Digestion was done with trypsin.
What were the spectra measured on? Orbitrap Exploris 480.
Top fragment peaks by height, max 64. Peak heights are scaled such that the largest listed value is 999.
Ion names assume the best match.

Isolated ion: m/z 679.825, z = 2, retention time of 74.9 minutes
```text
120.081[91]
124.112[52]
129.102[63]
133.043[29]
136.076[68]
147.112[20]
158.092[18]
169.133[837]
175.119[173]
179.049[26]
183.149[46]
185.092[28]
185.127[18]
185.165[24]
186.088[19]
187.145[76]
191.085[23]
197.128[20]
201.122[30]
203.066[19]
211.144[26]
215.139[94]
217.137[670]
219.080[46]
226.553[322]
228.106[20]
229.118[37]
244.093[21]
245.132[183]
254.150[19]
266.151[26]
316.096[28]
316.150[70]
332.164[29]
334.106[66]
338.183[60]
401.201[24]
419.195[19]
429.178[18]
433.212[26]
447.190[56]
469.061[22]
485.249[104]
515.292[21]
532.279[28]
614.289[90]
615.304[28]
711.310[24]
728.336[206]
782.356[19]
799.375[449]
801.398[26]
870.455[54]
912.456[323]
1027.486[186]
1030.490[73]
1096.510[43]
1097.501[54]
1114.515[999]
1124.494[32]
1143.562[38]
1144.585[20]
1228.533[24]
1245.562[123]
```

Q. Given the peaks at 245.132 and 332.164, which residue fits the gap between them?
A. They sit 87.032 apart, and that matches serine (S) (residue mass 87.032).

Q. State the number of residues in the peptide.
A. 11 residues.

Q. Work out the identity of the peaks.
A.
y_1+ +R: 175.119
y_2+ +Y: 338.183
y_3+ +F: 485.249
y_4+ +E: 614.289
y_5+ +N: 728.336
y_6+ +A: 799.375
y_7+ +L: 912.456
y_8+ +D: 1027.486
y_9+ +S: 1114.515
y_10+ +M: 1245.562
b_2+ +LM: 245.132
b_3+ +S: 332.164
b_4+ +D: 447.190
y_1-NH3+: 158.092
y_5-NH3+: 711.310
y_6-NH3+: 782.356
y_9-H2O+: 1096.510
y_9-NH3+: 1097.501
y_10-NH3+: 1228.533
b_4-H2O+: 429.178
a_2+: 217.137
a_4+: 419.195
int(LA): 185.127
int(AN): 186.088
int(MS-CO): 191.085
int(DL-CO): 201.122
int(SD): 203.066
int(MS): 219.080
int(DL): 229.118
int(NE): 244.093
int(MSD-H2O): 316.096
int(SDL): 316.150
int(MSD): 334.106
imm(F): 120.081
imm(Y): 136.076

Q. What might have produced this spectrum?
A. LMSDLANEFYR - 0.99

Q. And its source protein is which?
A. Alcohol dehydrogenase, class IV (Ferpe_1132, H9UCJ0), residues 220 to 230.

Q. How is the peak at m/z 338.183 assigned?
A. The ion observed at m/z 338.183 is y_2+. It represents the last 2 residues (YR), charge 1+.